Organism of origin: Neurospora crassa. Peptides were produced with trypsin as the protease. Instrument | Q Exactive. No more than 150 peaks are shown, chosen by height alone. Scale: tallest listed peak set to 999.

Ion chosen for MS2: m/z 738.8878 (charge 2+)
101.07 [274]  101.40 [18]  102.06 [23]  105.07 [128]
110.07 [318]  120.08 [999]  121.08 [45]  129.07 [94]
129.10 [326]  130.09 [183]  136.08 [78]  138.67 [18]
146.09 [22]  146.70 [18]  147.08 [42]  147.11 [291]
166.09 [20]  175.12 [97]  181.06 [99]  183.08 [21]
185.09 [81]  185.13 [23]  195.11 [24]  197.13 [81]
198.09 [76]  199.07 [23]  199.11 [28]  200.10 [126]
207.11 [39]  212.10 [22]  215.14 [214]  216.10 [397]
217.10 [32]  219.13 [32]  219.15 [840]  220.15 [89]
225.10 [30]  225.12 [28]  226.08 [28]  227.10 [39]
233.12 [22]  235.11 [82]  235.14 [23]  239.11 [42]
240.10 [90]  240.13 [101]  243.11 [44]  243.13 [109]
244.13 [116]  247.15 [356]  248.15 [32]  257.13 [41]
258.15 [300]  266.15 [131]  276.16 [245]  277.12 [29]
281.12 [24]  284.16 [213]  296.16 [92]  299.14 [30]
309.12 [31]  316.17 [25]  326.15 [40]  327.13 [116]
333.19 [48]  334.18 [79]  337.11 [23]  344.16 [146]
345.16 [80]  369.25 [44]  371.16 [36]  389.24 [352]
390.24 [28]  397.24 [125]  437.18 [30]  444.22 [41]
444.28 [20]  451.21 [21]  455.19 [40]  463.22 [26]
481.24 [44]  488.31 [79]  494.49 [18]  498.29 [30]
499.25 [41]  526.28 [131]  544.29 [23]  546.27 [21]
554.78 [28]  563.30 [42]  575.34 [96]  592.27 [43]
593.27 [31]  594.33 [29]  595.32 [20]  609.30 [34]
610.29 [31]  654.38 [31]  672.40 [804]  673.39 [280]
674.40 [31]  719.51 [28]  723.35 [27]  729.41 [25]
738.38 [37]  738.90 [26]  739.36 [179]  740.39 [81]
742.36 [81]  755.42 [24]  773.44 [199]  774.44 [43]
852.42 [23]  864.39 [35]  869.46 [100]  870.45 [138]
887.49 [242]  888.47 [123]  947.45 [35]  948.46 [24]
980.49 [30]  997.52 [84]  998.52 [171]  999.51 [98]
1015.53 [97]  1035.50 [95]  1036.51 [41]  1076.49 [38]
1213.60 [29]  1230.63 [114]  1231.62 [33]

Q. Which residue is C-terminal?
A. Lysine, K.

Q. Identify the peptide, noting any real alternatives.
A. VFSQQNTPSVIEK
Confidence: 99%
Could also be: none

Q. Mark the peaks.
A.
F immonium	120.08
a_2	219.15
y_6	672.40
int(SQ)	216.10
b_2	247.15
y_3	389.24
y_1-H2O	129.10
y_2-H2O	258.15
y_1	147.11
y_6 M+1	673.39
Q immonium	101.07
y_2	276.16
y_8	887.49
int(IE-CO)	215.14
int(PSV)	284.16
y_7	773.44
y_1-NH3	130.09
y_9-NH3	998.52
int(SQQ)	344.16
int(PSV-H2O)	266.15
int(PSVIE)	526.28
int(PSVI)	397.24
y_11	1230.63
int(IE)	243.13
y_9	1015.53
y_5	575.34
a_2 M+1	220.15
int(FS)	235.11
int(PS)	185.09
b_3	334.18
y_4	488.31
int(SQ-H2O)	198.09
F immonium M+1	121.08
y_7 M+1	774.44
y_10-H2O²⁺	563.30
int(QQ)	257.13
b_4-H2O	444.22
int(SQQ-H2O)	326.15
int(FS-CO)	207.11
b_2 M+1	248.15
int(SQ) M+1	217.10
y_6 M+2	674.40
y_6-H2O	654.38
y_11-NH3	1213.60
int(TP)	199.11
y_3 M+1	390.24
int(IE-H2O)	225.12
b_3-H2O	316.17
E immonium	102.06

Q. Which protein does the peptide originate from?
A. Uncharacterized protein (NCU05338, Q1K8J3), residues 69 to 81.

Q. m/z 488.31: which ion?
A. mz=488.31; ion=y_4; description=the last 4 residues (VIEK), charge 1+

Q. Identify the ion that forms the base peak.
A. m/z 120.08, ion F immonium, the immonium ion of phenylalanine.